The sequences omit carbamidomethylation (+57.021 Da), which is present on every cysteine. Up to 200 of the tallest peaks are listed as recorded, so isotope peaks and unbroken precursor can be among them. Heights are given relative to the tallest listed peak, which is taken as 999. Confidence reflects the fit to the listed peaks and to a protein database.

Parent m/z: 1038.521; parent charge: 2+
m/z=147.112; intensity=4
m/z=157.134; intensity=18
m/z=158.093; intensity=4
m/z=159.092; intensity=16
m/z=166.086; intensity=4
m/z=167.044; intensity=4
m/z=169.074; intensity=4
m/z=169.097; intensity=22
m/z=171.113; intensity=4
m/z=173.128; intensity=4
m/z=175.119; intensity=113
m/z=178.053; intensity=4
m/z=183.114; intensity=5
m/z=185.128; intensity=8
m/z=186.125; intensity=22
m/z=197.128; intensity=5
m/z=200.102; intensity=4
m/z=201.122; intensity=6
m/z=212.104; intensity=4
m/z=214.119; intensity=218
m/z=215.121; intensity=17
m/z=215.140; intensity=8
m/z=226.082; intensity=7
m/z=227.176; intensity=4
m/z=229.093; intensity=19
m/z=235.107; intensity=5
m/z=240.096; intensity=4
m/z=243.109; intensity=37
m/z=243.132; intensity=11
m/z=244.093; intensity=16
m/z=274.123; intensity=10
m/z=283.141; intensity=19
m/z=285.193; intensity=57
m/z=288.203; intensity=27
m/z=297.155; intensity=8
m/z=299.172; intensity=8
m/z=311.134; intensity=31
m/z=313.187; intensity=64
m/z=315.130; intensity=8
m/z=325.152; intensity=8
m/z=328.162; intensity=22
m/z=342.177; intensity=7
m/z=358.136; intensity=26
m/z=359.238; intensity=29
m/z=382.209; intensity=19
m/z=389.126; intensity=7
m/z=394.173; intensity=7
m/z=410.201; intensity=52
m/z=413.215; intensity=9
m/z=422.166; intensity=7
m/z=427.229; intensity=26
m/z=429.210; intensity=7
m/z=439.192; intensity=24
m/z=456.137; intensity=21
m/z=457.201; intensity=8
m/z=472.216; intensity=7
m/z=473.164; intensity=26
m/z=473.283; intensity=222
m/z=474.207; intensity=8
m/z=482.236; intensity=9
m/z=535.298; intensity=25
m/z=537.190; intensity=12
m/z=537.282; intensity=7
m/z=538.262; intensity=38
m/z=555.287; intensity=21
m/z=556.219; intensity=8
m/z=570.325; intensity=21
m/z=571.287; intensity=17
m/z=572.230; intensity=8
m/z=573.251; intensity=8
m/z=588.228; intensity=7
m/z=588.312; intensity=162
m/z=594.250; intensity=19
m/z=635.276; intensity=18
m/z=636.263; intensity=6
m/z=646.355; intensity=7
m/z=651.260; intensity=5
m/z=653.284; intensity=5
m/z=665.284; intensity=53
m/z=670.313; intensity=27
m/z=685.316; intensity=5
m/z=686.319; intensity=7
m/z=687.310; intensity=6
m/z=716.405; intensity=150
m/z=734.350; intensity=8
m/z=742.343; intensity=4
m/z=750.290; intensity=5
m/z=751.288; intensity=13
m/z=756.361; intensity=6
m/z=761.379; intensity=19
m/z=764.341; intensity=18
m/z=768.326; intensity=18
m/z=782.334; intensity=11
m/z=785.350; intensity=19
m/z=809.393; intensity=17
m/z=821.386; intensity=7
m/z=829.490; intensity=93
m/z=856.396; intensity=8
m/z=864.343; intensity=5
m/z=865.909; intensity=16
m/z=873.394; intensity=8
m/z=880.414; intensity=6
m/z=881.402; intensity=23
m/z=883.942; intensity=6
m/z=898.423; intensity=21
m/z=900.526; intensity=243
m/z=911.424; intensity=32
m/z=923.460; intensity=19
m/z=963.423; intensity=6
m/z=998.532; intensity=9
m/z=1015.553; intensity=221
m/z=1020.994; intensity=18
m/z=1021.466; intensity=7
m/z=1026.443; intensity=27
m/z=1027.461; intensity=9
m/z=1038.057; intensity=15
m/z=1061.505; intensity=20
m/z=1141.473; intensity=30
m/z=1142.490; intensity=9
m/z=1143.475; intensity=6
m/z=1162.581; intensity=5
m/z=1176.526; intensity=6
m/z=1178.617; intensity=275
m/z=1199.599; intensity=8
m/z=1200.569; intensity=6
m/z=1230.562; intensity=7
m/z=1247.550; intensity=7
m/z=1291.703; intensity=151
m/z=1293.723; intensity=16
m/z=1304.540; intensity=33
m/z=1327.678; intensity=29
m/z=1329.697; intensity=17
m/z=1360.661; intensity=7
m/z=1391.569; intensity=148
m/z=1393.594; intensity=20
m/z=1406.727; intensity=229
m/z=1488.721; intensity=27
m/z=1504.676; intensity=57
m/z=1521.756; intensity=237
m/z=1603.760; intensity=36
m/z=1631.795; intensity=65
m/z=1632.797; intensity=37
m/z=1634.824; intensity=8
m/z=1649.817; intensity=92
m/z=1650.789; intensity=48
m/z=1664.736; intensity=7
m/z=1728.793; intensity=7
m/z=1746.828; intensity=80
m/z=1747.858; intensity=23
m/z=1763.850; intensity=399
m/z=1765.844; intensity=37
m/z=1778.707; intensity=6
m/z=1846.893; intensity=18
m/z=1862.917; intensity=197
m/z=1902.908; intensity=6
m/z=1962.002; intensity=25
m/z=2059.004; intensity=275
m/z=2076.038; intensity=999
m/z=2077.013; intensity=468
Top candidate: GGVVNQDDLYDALKDNAIR (0.99)
Molecular formula: C88H142N26O32; Theoretical neutral mass: 2075.0283 Da; Bond coverage: 17 of 18; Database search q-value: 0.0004; Stretches of unproven order: none
Explained peaks:
157.134  int. AL-CO
158.093  y1-NH3
175.119  y1
185.128  int. AL
186.125  a3
214.119  b3
215.121  b3 13C
243.109  int. NQ
244.093  int. QD
285.193  a4
288.203  y2
299.172  int. NAI
313.187  b4
342.177  int. VNQ
358.136  int. NQD
359.238  y3
410.201  b5-NH3
427.229  b5
429.210  int. KDNA
457.201  int. VNQD
473.164  int. NQDD
473.283  y4
537.282  b6-H2O
538.262  b6-NH3
555.287  b6
571.287  y5-NH3
588.312  y5
646.355  y11 2+
653.284  b7-NH3
670.313  b7
716.405  y6
761.379  y13 2+
768.326  b8-NH3
785.350  b8
829.490  y7
880.414  b9-H2O
881.402  b9-NH3
898.423  b9
900.526  y8
923.460  y16-NH3 2+
998.532  y9-NH3
1015.553  y9
1176.526  b11
1178.617  y10
1247.550  b12
1291.703  y11
1406.727  y12
1488.721  b14
1521.756  y13
1603.760  b15
1631.795  y14-H2O
1632.797  y14-H2O 13C
1649.817  y14
1746.828  y15-NH3
1763.850  y15
1862.917  y16
1962.002  y17
2076.038  p

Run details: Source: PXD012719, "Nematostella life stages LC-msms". Source organism: Nematostella vectensis. The protein sample was treated with trypsin for digestion. The instrument in this experiment was Q Exactive. Fragment m/z values are singly charged equivalents where a charge could be assigned, and as recorded otherwise.